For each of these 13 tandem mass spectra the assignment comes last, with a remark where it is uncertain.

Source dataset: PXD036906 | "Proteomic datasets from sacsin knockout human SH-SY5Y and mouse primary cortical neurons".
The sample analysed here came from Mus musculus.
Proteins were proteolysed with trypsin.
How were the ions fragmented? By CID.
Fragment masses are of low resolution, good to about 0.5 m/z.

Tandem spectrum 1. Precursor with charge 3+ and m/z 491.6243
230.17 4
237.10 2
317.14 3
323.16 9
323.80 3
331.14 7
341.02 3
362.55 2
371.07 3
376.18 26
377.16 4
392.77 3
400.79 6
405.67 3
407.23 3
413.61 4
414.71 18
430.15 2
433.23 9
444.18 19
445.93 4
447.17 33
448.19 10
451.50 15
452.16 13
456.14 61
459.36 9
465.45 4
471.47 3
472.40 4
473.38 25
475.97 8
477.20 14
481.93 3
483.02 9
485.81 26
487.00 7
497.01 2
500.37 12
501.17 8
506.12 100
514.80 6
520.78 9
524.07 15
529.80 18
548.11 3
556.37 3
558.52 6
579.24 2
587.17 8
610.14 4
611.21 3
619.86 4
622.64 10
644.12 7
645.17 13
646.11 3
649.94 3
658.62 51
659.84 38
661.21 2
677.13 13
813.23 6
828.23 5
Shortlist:
#1 (tmt)-DGAGGGSPLRK(tmt) (40%)
#2 another sequence or form (60%)
Precursor neutral mass: 1471.851 Da
Fragment assignments:
485.81 precursor-H2O 3+
376.18 y1
444.18 y6 2+
414.71 b8 2+
645.17 y3
323.16 y3 2+ or b6 2+
587.17 b5
644.12 b6
828.23 b8
377.16 y1 isotope
317.14 a1
646.11 y3 isotope

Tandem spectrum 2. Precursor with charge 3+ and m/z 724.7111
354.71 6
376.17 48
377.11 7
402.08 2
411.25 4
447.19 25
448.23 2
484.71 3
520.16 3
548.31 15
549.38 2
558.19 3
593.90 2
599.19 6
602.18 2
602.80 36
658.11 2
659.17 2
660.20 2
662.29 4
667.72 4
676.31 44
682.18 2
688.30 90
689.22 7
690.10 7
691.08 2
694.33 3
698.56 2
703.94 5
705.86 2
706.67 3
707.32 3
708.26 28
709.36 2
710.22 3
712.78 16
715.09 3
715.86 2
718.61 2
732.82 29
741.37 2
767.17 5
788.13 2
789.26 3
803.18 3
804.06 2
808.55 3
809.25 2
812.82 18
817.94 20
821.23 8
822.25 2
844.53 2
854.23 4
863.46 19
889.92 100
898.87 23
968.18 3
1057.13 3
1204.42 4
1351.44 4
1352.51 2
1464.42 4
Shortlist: no reliable match
Precursor neutral mass: 2171.111 Da

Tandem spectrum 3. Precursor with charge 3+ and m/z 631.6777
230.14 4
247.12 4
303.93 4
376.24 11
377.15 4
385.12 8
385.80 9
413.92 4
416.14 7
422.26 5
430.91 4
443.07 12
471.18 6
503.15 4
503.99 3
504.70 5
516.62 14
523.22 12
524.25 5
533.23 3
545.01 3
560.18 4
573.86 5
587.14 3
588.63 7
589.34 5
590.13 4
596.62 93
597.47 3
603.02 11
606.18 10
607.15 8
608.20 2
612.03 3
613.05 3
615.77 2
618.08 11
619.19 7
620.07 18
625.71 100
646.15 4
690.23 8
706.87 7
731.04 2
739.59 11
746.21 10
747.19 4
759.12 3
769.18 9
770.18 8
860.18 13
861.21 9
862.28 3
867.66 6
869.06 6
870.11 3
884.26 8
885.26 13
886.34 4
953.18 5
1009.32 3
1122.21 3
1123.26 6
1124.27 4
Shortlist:
#1 (tmt)-M(ox)DS(ph)LLM(ox)K(tmt)QK(tmt) (65%)
#2 another sequence or form (35%)
Precursor neutral mass: 1892.011 Da
Fragment assignments:
625.71 precursor-H2O 3+
516.62 b6 2+
885.26 b5
443.07 b5 2+
376.24 y1
618.08 y6 2+
504.70 y4 2+
886.34 b5 isotope

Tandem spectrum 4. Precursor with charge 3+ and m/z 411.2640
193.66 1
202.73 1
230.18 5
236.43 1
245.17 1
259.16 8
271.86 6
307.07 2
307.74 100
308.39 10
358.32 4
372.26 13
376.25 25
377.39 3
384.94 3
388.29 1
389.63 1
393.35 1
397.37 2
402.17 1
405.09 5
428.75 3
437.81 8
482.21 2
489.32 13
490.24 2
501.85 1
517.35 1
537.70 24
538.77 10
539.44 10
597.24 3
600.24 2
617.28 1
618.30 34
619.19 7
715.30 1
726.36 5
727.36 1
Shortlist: unknown
Precursor neutral mass: 1230.770 Da

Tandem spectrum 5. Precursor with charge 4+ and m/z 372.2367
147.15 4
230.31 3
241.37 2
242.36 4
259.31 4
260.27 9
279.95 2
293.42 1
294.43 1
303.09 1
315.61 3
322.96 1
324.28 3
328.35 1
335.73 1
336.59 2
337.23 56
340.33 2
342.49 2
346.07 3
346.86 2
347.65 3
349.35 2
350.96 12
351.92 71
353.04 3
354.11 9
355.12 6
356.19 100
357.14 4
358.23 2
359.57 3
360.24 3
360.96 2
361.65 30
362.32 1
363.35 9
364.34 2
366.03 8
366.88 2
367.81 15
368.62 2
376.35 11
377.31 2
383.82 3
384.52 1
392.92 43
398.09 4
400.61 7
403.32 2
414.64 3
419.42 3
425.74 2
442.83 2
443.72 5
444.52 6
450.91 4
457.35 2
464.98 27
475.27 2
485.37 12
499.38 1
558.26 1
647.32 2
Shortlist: no confident match
Precursor neutral mass: 1484.918 Da

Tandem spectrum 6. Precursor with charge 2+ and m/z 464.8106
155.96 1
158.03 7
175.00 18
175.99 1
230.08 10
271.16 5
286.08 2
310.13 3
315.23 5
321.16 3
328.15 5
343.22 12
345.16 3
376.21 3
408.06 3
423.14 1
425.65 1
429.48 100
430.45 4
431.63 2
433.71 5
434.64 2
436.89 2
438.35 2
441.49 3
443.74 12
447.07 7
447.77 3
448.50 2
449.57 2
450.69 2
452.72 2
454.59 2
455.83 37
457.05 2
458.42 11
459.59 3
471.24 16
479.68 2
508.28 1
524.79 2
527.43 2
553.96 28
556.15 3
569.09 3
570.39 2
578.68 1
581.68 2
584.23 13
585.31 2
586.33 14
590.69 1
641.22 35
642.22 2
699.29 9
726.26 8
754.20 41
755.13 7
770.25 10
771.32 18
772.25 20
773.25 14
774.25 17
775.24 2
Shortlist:
#1 (tmt)-LAGLGLR (40%)
#2 another sequence or form (60%)
Precursor neutral mass: 927.607 Da
Fragment assignments:
754.20 b6
455.83 precursor-H2O 2+
641.22 b5
175.00 y1
471.24 b3
586.33 y6
584.23 b4
343.22 b1
458.42 y4
230.08 y4 2+
755.13 b6 isotope
158.03 y1-NH3
328.15 y3-NH3
271.16 y2-NH3
315.23 a1
459.59 y4 isotope
345.16 y3
642.22 b5 isotope
585.31 b4 isotope

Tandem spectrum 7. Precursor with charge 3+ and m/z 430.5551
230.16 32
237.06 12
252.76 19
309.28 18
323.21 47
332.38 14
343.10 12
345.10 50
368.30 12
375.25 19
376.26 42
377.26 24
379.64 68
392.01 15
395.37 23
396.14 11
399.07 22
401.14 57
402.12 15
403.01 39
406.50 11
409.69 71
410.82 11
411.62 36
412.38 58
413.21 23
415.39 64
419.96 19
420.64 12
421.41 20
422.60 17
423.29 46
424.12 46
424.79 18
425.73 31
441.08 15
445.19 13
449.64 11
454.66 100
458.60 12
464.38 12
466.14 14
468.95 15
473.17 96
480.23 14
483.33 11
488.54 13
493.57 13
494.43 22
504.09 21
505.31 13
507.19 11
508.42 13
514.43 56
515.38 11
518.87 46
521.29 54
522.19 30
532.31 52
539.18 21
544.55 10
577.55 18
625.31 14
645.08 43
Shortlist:
#1 (tmt)-DYHLMPER (50%)
#2 another sequence or form (50%)
Precursor neutral mass: 1288.643 Da
Fragment assignments:
473.17 y7 2+
379.64 b4 2+
401.14 y3
532.31 y4
345.10 b1
323.21 y5 2+ or b3 2+
645.08 y5 or b3
402.12 y3 isotope
480.23 a2
445.19 b5 2+

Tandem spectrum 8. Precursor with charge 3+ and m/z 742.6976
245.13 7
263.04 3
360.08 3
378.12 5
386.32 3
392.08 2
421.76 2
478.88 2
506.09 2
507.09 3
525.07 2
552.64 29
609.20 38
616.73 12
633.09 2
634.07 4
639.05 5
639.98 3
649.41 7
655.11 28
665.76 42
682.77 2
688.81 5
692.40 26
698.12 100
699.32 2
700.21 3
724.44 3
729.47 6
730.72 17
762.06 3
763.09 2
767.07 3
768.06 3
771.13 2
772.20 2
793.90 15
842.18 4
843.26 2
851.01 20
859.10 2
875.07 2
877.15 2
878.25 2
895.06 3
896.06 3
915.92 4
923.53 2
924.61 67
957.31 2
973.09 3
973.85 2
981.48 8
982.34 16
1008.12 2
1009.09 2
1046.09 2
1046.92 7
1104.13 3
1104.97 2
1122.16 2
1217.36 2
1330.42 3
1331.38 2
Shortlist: no peptide assigned
Precursor neutral mass: 2225.071 Da

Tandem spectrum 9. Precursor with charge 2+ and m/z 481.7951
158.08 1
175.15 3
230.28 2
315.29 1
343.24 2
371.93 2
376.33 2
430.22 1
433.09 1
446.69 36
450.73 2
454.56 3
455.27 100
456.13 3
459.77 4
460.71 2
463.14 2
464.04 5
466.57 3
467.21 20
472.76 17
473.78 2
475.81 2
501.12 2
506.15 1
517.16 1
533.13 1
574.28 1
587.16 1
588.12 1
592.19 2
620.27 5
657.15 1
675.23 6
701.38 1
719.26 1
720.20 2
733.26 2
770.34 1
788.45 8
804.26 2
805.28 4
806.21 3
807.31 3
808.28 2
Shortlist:
#1 (tmt)-LSSGTLR (45%)
#2 (tmt)-LSSGTIR (45%)
#3 another sequence or form (10%)
Leucine and isoleucine cannot be told apart here.
Precursor neutral mass: 961.576 Da
Fragment assignments for the leading candidate:
472.76 precursor-H2O 2+
788.45 b6
675.23 b5
620.27 y6
175.15 y1
343.24 b1

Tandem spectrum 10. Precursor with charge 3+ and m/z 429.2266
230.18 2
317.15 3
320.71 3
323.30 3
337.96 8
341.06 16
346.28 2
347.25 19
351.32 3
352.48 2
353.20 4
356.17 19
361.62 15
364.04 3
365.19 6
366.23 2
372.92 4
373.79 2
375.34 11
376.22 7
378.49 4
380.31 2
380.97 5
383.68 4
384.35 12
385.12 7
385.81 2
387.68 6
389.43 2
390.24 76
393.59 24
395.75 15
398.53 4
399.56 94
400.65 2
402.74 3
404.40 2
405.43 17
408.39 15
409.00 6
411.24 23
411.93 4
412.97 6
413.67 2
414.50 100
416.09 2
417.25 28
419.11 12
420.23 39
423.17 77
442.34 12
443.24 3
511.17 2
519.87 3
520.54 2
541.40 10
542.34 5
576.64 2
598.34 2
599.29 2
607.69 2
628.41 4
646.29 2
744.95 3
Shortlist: unidentified
Precursor neutral mass: 1284.658 Da

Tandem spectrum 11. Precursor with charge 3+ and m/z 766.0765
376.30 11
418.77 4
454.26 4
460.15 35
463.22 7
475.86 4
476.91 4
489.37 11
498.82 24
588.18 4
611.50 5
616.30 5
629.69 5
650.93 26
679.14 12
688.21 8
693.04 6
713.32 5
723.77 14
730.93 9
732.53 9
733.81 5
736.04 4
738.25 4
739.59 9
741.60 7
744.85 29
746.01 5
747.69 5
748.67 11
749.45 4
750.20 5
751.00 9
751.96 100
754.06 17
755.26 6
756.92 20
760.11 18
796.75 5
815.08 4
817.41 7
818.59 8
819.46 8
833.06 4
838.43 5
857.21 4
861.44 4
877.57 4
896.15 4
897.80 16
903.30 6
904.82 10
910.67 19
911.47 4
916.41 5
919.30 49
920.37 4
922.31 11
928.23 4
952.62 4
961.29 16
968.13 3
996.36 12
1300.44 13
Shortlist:
#1 (tmt)-WLSHTAAPQIEEEVSLTR (60%)
#2 another sequence or form (40%)
Precursor neutral mass: 2295.208 Da
Fragment assignments:
650.93 y11 2+
498.82 b7 2+
760.11 precursor-H2O 3+
1300.44 y11
996.36 b7
732.53 b11 2+
463.22 b6 2+
616.30 b3
611.50 b9 2+
861.44 b13 2+

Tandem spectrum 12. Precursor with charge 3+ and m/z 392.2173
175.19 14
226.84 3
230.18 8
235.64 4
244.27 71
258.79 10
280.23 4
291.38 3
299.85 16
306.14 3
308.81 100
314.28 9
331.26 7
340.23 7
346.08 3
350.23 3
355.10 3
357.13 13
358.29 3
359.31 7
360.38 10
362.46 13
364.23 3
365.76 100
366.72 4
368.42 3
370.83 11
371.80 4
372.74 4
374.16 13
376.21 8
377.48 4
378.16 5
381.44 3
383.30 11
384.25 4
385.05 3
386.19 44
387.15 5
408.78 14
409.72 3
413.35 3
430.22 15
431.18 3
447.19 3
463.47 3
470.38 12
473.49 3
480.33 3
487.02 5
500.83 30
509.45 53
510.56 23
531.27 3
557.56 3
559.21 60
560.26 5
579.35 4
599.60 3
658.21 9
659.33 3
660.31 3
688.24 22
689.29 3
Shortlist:
#1 (tmt)-EAEEGVRR (90%)
Species: Mus musculus | Precursor neutral mass: 1173.630 Da | Order not shown by the fragments: A2-E3, G5-R7
Fragment assignments:
308.81 y5 2+
244.27 y4 2+
559.21 b3
386.19 precursor-H2O 3+
500.83 b7 2+
688.24 b4
299.85 y5-H2O 2+
430.22 y3 or b2
175.19 y1
408.78 y7 2+
560.26 b3 isotope
689.29 b4 isotope
531.27 a3

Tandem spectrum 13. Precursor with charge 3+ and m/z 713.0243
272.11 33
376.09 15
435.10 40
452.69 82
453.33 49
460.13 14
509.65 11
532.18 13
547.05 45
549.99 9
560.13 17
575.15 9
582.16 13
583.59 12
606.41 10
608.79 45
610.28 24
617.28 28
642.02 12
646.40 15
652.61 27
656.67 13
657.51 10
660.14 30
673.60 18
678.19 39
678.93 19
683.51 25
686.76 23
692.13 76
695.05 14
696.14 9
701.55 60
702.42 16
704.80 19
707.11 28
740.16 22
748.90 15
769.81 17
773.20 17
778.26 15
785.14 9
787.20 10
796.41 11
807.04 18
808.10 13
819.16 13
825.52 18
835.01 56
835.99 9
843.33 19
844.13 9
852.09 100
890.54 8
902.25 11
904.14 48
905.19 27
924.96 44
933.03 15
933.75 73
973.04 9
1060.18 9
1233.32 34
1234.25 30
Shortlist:
#1 (tmt)-VFVADENDNPPQFYPR (98%)
Species: Mus musculus | Precursor neutral mass: 2136.051 Da | Order not shown by the fragments: V1-V3, D5-D8, P10-Q12, P15-R16
Fragment assignments:
852.09 b13 2+
452.69 y7 2+
692.13 y5-H2O
933.75 b14 2+
904.14 y7
547.05 a3
435.10 y3
1233.32 b9
272.11 y2
1234.25 b9 isotope
617.28 b9 2+
707.11 precursor-H2O 3+
905.19 y7 isotope
560.13 b8 2+
778.26 b12 2+
646.40 b4
582.16 y4
656.67 b10-H2O 2+
509.65 y8 2+
973.04 b15-H2O 2+
575.15 b3